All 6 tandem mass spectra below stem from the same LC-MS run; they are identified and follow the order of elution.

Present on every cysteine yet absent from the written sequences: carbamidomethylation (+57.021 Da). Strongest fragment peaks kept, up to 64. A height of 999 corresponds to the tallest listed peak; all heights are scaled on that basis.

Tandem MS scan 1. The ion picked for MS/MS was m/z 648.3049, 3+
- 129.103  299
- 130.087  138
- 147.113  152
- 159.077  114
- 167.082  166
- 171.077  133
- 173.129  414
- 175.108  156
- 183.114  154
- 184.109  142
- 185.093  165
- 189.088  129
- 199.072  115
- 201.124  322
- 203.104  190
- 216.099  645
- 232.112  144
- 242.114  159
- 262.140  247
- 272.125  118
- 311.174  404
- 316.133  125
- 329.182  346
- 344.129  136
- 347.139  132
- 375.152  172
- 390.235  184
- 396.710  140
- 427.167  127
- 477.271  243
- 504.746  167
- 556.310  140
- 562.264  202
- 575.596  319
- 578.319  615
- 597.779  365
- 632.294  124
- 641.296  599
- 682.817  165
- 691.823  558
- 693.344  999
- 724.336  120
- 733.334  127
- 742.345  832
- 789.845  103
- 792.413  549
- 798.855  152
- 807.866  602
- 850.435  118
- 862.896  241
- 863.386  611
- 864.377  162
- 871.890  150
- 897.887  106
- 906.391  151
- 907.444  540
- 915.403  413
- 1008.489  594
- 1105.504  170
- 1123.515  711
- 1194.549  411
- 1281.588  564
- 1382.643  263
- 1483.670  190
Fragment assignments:
147.113: y1
262.140: y2
390.235: y3
477.271: y4
578.319: y5
693.344: y6
792.413: y7
396.710: y7^2+
907.444: y8
1008.489: y9
504.746: y9^2+
1123.515: y10
562.264: y10^2+
1194.549: y11
597.779: y11^2+
1281.588: y12
641.296: y12^2+
1382.643: y13
691.823: y13^2+
1483.670: y14
742.345: y14^2+
807.866: y15^2+
871.890: y16^2+
915.403: y17^2+
201.124: b2
329.182: b3
129.103: y1-H2O
130.087: y1-NH3
1105.504: y10-H2O
632.294: y12-H2O^2+
682.817: y13-H2O^2+
733.334: y14-H2O^2+
798.855: y15-H2O^2+
862.896: y16-H2O^2+
863.386: y16-NH3^2+
183.114: b2-H2O
311.174: b3-H2O
173.129: a2
159.077: int SA
171.077: int TS-H2O
175.108: int TT-CO
185.093: int TT-H2O
189.088: int TS
203.104: int TT
216.099: int SQ
347.139: int SQM
375.152: int TSAD
Rank 1: LSQMTTSADTDVDTSKDK (prob. 99%)

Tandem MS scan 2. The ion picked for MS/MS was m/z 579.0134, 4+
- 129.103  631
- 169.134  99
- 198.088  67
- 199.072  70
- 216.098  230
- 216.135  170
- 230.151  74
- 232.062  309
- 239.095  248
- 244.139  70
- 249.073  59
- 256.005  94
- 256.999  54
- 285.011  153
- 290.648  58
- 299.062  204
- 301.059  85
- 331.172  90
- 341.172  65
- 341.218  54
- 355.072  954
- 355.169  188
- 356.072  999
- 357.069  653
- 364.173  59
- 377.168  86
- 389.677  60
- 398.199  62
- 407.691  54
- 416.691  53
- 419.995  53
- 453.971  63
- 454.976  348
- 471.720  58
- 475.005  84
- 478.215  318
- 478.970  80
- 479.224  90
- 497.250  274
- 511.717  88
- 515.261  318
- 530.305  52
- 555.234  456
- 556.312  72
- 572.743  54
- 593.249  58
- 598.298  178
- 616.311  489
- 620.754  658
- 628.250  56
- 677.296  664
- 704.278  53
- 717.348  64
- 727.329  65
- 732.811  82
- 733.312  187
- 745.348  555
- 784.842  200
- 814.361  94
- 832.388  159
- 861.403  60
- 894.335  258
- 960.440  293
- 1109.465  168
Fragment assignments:
249.073: y2
377.168: y3
478.215: y4
593.249: y5
894.335: y8
511.717: y9^2+
1109.465: y10
555.234: y10^2+
620.754: y11^2+
677.296: y12^2+
784.842: y14^2+
244.139: b2
331.172: b3
515.261: b5
616.311: b6
745.348: b7
832.388: b8
416.691: b8^2+
960.440: b9
727.329: b20^3+
704.278: y6-H2O
732.811: y13-NH3^2+
497.250: b5-H2O
598.298: b6-H2O
364.173: b7-H2O^2+
814.361: b8-H2O
407.691: b8-H2O^2+
471.720: b9-H2O^2+
198.088: int SQ-H2O
216.098: int SQ
216.135: int SK
230.151: int TK
Rank 1: SRSPSTESQLMSKGDEDTKDD (prob. 99%)

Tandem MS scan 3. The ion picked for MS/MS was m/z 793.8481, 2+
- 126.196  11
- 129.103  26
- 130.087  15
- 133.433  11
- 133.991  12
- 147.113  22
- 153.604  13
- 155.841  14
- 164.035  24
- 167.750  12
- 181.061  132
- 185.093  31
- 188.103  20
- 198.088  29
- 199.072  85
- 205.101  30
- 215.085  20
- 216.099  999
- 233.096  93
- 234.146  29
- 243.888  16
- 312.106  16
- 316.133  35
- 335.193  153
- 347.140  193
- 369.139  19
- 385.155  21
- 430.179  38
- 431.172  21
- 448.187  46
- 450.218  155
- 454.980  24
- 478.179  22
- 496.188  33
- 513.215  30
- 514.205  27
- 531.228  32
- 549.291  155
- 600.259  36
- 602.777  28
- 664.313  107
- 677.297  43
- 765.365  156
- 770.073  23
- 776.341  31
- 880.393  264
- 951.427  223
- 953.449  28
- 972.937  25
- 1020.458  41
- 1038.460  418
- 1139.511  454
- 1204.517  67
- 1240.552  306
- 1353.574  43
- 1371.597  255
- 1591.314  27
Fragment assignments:
147.113: y1
234.146: y2
335.193: y3
450.218: y4
549.291: y5
664.313: y6
765.365: y7
880.393: y8
951.427: y9
1038.460: y10
1139.511: y11
1240.552: y12
1371.597: y13
216.099: b2
347.140: b3
448.187: b4
129.103: y1-H2O
130.087: y1-NH3
1020.458: y10-H2O
677.297: y13-H2O^2+
198.088: b2-H2O
199.072: b2-NH3
430.179: b4-H2O
531.228: b5-H2O
188.103: a2
205.101: int MT-CO
215.085: int MT-H2O
233.096: int MT
Rank 1: SQMTTSADTDVDTSK (prob. 99%)

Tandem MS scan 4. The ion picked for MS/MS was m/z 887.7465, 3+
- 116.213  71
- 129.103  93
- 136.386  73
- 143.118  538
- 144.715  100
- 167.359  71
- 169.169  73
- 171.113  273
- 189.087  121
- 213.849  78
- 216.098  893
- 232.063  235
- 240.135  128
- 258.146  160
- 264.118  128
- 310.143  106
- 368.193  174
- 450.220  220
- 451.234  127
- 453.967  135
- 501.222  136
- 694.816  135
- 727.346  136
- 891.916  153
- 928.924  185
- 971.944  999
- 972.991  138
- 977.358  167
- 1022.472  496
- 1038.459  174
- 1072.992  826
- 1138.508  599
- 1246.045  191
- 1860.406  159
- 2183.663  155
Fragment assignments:
264.118: y3
450.220: y5
727.346: y14^2+
971.944: y19^2+
1022.472: y20^2+
1072.992: y21^2+
1138.508: y22^2+
1246.045: y24^2+
171.113: b2
258.146: b3
240.135: b3-H2O
368.193: b4-H2O
143.118: a2
189.087: int TS
216.098: int SQ
Rank 1: GLSQMTTSADTDVDTSKDKTESVTSG (prob. 90%)

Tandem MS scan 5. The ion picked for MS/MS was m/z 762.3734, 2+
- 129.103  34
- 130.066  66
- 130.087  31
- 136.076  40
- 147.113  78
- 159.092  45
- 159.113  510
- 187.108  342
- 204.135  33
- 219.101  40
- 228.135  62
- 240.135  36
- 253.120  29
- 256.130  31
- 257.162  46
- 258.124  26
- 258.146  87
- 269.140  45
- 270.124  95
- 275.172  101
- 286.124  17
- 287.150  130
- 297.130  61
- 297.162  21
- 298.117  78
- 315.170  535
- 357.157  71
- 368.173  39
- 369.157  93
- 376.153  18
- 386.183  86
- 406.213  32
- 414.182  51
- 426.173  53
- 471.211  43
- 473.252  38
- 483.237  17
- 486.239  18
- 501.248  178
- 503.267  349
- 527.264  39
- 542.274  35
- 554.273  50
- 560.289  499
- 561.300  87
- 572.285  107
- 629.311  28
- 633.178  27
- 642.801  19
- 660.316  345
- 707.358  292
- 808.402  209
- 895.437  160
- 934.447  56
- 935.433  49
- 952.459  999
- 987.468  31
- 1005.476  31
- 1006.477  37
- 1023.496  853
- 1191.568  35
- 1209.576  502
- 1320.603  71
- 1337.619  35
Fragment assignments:
147.113: y1
275.172: y2
406.213: y3
503.267: y4
560.289: y5
707.358: y6
808.402: y7
895.437: y8
952.459: y9
1023.496: y10
1209.576: y11
187.108: b2
315.170: b3
501.248: b4
572.285: b5
629.311: b6
129.103: y1-H2O
130.087: y1-NH3
257.162: y2-H2O
258.146: y2-NH3
486.239: y4-NH3
934.447: y9-H2O
935.433: y9-NH3
1006.477: y10-NH3
1191.568: y11-H2O
1320.603: y12-NH3
660.316: y12-H2O^2+
483.237: b4-H2O
554.273: b5-H2O
159.113: a2
473.252: a4
228.135: int VQ
258.124: int WA
286.124: int GPM
357.157: int PMQ
386.183: int QWA
414.182: int GPMQ
159.092: imm W
Rank 1: SVQWAGSTFGPMQK (prob. 99%)

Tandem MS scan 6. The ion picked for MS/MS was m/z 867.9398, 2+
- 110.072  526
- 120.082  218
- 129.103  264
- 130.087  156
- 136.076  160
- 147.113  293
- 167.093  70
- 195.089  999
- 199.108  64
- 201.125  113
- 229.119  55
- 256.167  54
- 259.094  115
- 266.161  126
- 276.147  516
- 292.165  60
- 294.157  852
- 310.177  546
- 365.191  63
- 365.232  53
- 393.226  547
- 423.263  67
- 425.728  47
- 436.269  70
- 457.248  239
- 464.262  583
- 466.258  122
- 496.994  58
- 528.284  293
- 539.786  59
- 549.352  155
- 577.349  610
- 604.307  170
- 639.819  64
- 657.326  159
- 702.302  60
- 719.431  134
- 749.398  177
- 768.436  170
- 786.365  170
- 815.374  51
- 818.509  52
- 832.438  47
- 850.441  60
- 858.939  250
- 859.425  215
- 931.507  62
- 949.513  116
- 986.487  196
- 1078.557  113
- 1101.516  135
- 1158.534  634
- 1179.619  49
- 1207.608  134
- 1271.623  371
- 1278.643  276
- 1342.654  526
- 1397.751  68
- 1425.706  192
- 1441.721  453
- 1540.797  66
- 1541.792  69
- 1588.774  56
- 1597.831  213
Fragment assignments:
147.113: y1
310.177: y2
457.248: y3
528.284: y4
657.326: y5
786.365: y6
986.487: y8
1101.516: y9
1158.534: y10
1271.623: y11
1342.654: y12
1441.721: y13
1540.797: y14
1597.831: y15
195.089: b2
294.157: b3
393.226: b4
464.262: b5
577.349: b6
749.398: b8
850.441: b9
425.728: b9^2+
949.513: b10
1078.557: b11
539.786: b11^2+
1207.608: b12
604.307: b12^2+
1278.643: b13
639.819: b13^2+
1425.706: b14
1588.774: b15
129.103: y1-H2O
130.087: y1-NH3
292.165: y2-H2O
276.147: b3-H2O
832.438: b9-H2O
931.507: b10-H2O
466.258: b10-H2O^2+
167.093: a2
266.161: a3
365.232: a4
436.269: a5
549.352: a6
858.939: p-H2O^2+
859.425: p-NH3^2+
201.125: int TV
229.119: int VE
256.167: int GVV
259.094: int EE
110.072: imm H
120.082: imm F
136.076: imm Y
1541.792: y14 M+1
Rank 1: HGVVALGDTVEEAFYK (prob. 99%)

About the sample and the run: Sample organism: Homo sapiens. Fragmentation type: HCD.